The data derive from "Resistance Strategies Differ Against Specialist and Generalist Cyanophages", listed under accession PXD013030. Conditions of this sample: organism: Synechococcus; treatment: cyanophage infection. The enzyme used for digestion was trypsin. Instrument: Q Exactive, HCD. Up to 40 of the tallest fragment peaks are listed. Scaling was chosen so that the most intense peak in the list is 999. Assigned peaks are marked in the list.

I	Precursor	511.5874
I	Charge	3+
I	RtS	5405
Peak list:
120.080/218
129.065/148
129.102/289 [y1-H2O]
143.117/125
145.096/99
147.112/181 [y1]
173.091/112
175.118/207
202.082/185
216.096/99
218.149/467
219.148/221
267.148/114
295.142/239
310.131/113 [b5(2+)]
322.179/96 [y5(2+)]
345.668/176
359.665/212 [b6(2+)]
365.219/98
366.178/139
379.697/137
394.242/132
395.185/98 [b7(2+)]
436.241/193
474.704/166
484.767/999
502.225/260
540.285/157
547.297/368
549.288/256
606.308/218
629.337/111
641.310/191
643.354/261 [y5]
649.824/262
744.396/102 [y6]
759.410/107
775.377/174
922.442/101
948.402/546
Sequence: TDHHQVATPVNWK
Confidence: 0.75